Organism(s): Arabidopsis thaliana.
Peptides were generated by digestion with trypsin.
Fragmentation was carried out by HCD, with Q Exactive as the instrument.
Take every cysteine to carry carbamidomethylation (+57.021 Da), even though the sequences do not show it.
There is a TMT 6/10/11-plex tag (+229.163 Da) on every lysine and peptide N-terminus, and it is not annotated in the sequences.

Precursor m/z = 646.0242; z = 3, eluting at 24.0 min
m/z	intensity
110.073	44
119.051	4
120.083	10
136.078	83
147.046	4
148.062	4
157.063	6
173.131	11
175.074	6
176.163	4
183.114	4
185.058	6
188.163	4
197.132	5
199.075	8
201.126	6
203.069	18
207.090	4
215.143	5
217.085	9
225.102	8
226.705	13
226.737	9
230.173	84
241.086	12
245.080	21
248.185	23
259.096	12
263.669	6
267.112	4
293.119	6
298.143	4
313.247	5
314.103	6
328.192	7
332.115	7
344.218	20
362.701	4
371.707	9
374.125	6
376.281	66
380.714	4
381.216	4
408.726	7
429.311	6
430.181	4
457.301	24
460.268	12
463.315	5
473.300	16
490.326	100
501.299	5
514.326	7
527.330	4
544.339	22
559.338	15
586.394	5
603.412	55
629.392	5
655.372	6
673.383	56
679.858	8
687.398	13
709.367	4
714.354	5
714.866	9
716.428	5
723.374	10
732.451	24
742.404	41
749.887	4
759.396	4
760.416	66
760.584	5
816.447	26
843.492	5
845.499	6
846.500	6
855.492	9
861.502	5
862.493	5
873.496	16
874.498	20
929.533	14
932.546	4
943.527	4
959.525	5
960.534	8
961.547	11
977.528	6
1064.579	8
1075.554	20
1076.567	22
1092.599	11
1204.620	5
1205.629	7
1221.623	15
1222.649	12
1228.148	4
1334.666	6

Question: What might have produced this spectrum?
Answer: NLSESLSDEELNK - secure, 99%

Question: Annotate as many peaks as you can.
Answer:
376.281,y1
490.326,y2
603.412,y3
732.451,y4
861.502,y5
344.218,b1
457.301,b2
544.339,b3
673.383,b4
760.416,b5
873.496,b6
960.534,b7
1075.554,b8
473.300,y2-NH3
843.492,y5-H2O
655.372,b4-H2O
742.404,b5-H2O
855.492,b6-H2O
429.311,a2
845.499,a6
932.546,a7
173.131,int LS-CO
175.074,int SD-CO
183.114,int LS-H2O
185.058,int SD-H2O
199.075,int SE-H2O
201.126,int LS
203.069,int SD
217.085,int SE
241.086,int EE-H2O
245.080,int DE
259.096,int EE
314.103,int SDE-H2O
332.115,int SDE
374.125,int DEE
230.173,intact tag
846.500,a6 M+1
862.493,y5 M+1
1076.567,b8 M+1

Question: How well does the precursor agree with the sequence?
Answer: The m/z calculates to 646.0140, so the error is +15.8 ppm.